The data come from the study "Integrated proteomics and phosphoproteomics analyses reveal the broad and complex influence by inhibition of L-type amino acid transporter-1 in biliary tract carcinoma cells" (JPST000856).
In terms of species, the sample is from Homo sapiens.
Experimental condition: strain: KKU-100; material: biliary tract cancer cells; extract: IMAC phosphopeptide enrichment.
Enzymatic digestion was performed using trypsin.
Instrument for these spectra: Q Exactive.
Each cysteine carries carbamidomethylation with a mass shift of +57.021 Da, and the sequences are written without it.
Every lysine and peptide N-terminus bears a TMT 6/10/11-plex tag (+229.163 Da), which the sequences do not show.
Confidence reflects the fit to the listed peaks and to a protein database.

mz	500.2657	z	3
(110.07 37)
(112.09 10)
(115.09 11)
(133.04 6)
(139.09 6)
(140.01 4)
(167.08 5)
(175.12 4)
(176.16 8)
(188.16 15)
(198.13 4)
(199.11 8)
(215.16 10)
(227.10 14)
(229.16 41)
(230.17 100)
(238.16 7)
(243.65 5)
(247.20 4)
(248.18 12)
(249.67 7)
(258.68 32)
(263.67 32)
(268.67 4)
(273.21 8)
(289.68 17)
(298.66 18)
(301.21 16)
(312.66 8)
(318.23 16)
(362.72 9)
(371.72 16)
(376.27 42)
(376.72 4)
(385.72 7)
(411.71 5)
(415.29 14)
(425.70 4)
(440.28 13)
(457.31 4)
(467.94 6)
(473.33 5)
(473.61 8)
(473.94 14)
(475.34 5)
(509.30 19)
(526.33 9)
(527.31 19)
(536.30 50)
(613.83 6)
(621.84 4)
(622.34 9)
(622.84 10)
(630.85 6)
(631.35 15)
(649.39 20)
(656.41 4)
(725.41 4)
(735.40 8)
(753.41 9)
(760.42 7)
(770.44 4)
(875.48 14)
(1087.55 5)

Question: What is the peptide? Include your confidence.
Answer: {"ARS[+79.9663]PEICK": 0.99}

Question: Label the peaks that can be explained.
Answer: 112.09 (imm. R-NH3); 133.04 (imm. C(cam)); 229.16 (b2(2+)); 230.17 (tag ion); 263.67 (b3-H3PO4(2+)); 273.21 (a1); 301.21 (b1); 312.66 (b3(2+)); 376.27 (y1); 376.72 (b5-H3PO4(2+)); 425.70 (b5(2+)); 440.28 (b2-NH3); 457.31 (b2); 526.33 (b3-H3PO4); 536.30 (y2); 649.39 (y3); 760.42 (y4-H2O); 875.48 (y5)

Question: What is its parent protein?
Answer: Centrosome and spindle pole-associated protein 1 (CSPP1, Q1MSJ5), residues 29 to 36.